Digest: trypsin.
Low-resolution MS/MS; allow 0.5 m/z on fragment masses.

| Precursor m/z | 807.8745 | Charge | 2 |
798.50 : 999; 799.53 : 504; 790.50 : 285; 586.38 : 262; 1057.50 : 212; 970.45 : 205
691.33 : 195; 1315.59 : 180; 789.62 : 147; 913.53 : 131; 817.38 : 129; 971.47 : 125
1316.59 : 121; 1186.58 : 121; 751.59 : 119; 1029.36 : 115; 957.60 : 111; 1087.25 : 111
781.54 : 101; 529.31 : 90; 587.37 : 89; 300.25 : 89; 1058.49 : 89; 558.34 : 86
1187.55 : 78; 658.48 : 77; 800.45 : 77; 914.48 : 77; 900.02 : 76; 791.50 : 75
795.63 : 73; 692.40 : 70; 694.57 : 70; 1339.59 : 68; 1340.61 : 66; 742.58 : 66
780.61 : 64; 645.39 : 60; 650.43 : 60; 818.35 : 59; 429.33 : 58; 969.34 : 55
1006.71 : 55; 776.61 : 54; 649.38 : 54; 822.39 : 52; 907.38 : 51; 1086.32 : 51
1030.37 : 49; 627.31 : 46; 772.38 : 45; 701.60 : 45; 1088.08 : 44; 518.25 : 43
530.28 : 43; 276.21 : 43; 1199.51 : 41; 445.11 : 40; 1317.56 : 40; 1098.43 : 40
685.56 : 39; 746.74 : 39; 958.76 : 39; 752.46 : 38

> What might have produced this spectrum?
IWEESGDPDGPGVTR
How sure: 99%

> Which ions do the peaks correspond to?
276.21 y2 +TR | 529.31 y5 +PGV | 586.38 y6 +G | 798.50 y8 +PD | 913.53 y9 +D | 970.45 y10 +G | 1057.50 y11 +S | 1186.58 y12 +E | 1315.59 y13 +E | 658.48 y13^2 | 751.59 y14^2 +W | 300.25 b2 +IW | 429.33 b3 +E | 558.34 b4 +E | 645.39 b5 +S | 817.38 b7 +GD | 914.48 b8 +P | 1029.36 b9 +D | 1339.59 b13 | 627.31 b5-H2O | 587.37 y6 iso1 | 799.53 y8 iso1 | 818.35 b7 iso1 | 971.47 y10 iso1 | 1030.37 b9 iso1 | 1058.49 y11 iso1 | 1187.55 y12 iso1 | 1316.59 y13 iso1 | 1340.61 b13 iso1

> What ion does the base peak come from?
m/z 798.50 corresponds to y8, i.e. the last 8 residues (PDGPGVTR), charge 1+.

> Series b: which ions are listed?
b2, b3, b4, b5, b7, b8, b9 and b13.

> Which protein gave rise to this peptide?
J domain-containing protein (A0A8W8JHN9), residues 163 to 177; number of other genes with the same peptide: 1.